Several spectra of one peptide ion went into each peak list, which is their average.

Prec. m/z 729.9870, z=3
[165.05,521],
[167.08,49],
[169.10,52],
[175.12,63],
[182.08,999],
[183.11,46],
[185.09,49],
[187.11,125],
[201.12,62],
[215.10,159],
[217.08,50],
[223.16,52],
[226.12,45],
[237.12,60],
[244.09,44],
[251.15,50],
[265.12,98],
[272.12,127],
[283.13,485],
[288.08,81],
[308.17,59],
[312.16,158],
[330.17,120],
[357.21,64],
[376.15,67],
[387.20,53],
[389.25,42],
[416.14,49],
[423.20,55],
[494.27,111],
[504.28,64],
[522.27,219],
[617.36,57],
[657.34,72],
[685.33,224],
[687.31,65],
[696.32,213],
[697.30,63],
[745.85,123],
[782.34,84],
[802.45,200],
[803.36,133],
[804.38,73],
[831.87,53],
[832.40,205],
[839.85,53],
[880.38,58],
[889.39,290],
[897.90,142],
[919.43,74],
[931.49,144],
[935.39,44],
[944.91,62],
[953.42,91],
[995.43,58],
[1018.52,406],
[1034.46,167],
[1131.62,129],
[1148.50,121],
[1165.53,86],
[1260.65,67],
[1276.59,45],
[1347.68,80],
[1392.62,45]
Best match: VDGLHYFSDNKDVDGDQTY [0.99]
Mods: none
Formula: C95H134N24O36
Share of listed intensity explained: 60%
Bond coverage: 16 of 18
Protein match: Outer membrane porin C (ompC, P06996)
Protein positions: 38-56
Order not fixed by the main ion series: V1-D2, L4-H5
Assigned peaks:
182.08,y1
283.13,y2
215.10,b2
272.12,b3
522.27,b5
685.33,b6
832.40,b7
919.43,b8
1034.46,b9
1148.50,b10
1276.59,b11
696.32,b12 2+
745.85,b13 2+
803.36,b14 2+
831.87,b15 2+
889.39,b16 2+
953.42,b17 2+
265.12,y2-H2O
687.31,b12-H2O 2+
880.38,b16-H2O 2+
944.91,b17-NH3 2+
995.43,b18-NH3 2+
187.11,a2
494.27,a5
657.34,a6
223.16,internal LH-CO
244.09,internal DQ
251.15,internal LH
288.08,internal DGD
308.17,internal GLH
416.14,internal DGDQ
423.20,internal DGLH

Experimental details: The sample is from Escherichia coli. Fragmented by HCD.